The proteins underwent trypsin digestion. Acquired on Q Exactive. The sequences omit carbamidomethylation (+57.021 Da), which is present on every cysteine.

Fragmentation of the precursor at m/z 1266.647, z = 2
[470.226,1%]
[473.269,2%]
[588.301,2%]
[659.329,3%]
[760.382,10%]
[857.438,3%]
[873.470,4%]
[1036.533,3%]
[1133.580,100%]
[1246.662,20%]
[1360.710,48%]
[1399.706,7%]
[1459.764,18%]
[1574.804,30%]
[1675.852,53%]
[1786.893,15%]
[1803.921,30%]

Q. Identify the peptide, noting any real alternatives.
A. IELSSAQQTDVNLPYITADATGPK [99%]

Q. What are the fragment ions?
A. 473.269 is y(5)+, 588.301 is y(6)+, 659.329 is y(7)+, 760.382 is y(8)+, 873.470 is y(9)+, 1036.533 is y(10)+, 1133.580 is y(11)+, 1246.662 is y(12)+, 1360.710 is y(13)+, 1459.764 is y(14)+, 1574.804 is y(15)+, 1675.852 is y(16)+, 1803.921 is y(17)+, 857.438 is b(8)+, 1399.706 is b(13)+, 1786.893 is y(17)-NH3+

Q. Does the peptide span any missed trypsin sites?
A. None present.

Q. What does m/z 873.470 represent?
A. It is y(9)+ at m/z 873.470: the last 9 residues (ITADATGPK), charge 1+.

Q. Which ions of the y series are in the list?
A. y5, y6, y7, y8, y9, y10, y11, y12, y13, y14, y15, y16 and y17.